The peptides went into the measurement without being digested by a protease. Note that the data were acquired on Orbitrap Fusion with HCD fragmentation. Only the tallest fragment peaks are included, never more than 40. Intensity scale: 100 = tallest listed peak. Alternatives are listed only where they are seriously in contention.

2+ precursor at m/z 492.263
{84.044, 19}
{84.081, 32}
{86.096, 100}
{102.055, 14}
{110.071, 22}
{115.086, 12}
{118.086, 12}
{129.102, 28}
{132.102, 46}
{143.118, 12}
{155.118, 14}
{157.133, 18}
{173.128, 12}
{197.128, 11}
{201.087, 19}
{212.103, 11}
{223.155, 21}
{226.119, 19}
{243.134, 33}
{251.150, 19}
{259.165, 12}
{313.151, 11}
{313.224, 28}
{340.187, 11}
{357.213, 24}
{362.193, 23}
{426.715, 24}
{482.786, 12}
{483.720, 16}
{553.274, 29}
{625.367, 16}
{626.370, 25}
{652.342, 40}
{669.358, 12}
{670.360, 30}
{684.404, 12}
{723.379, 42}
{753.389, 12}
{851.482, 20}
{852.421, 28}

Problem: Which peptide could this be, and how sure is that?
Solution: HISSQVAEL
Confidence: very high, 98%

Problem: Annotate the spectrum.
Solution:
- y1, 132.102
- b2, 251.150
- b5, 553.274
- b6, 652.342
- b7, 723.379
- b7 2+, 362.193
- b8, 852.421
- b8 2+, 426.715
- y2-H2O, 243.134
- a2, 223.155
- internal AE, 201.087
- imm. E-H2O, 84.044
- imm. L/I, 86.096
- imm. E, 102.055
- imm. H, 110.071
Probably co-isolated: KIAPNTPQL (2+), giving b3 313.224, y3 357.213, b6 625.367, y6 669.358